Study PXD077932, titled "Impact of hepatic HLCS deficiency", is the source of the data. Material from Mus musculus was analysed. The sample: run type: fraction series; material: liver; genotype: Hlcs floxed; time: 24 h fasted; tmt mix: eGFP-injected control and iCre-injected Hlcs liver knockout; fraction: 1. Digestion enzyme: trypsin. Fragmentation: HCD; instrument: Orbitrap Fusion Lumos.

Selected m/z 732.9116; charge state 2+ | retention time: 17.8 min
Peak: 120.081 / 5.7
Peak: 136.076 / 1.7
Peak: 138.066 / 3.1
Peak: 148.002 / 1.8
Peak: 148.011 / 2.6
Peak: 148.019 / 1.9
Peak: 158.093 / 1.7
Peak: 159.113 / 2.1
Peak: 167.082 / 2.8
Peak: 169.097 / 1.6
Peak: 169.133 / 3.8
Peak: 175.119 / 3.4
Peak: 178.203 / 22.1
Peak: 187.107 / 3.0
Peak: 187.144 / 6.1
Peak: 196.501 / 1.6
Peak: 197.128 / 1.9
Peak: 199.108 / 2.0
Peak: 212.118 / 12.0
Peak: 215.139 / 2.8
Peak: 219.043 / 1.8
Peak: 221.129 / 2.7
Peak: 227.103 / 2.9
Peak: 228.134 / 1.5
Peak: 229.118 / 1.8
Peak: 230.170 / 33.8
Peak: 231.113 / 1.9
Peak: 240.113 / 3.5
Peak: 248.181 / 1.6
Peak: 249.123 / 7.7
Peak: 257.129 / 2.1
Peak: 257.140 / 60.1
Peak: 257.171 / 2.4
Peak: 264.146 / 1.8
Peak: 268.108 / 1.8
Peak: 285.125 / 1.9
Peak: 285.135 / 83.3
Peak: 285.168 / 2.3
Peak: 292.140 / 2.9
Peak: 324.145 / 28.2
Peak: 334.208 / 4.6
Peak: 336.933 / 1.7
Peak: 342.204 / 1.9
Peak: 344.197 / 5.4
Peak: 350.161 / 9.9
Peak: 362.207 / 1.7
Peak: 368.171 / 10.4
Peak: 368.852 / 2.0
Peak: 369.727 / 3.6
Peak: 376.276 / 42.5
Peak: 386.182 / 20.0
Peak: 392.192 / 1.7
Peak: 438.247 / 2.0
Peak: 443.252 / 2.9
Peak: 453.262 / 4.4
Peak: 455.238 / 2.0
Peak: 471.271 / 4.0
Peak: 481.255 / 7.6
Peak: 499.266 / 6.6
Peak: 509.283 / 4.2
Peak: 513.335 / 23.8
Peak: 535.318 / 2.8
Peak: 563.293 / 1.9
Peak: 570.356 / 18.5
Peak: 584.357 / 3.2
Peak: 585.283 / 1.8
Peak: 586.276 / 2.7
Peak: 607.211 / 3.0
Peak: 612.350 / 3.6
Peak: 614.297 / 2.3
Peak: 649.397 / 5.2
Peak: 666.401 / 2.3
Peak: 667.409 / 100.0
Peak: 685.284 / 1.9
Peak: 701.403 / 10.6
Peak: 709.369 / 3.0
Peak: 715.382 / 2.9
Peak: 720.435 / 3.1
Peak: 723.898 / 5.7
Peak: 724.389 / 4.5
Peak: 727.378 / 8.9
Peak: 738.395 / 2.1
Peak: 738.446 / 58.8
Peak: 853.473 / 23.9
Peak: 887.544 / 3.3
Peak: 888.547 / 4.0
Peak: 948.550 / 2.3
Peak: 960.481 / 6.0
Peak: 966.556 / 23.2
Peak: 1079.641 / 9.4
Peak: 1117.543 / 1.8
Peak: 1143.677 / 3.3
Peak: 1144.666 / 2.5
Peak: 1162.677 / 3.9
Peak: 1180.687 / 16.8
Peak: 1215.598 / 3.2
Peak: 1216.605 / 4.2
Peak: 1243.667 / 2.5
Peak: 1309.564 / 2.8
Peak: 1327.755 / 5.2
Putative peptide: HFTILDAPGHK(+229.16) - 0.99
Mass error: -0.1 ppm; Matched intensity: 73%; Cleavages seen: 10 of 10; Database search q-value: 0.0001; Neutral mass: 1463.809 Da
Matched peaks:
imm F: 120.08
internal AP: 169.10
internal TI-CO: 187.14
internal TI-H2O: 197.13
internal TI: 215.14
internal FT-CO: 221.13
internal LD: 229.12
intact tag: 230.17
internal FT-H2O: 231.11
internal FT: 249.12
a2: 257.14
b2: 285.14
internal PGH: 292.14
internal ILD: 342.20
internal FTI-H2O: 344.20
internal FTI: 362.21
b3-H2O: 368.17
y5++: 369.73
y1: 376.28
b3: 386.18
internal TILD: 443.25
a4: 471.27
b4-H2O: 481.26
b4: 499.27
y2: 513.34
y3: 570.36
a5: 584.36
b5: 612.35
y4-H2O: 649.40
y4: 667.41
b6-H2O: 709.37
b6: 727.38
y5: 738.45
y6: 853.47
y7-H2O: 948.55
y7: 966.56
y8: 1079.64
y9-H2O: 1162.68
y9: 1180.69
y10: 1327.76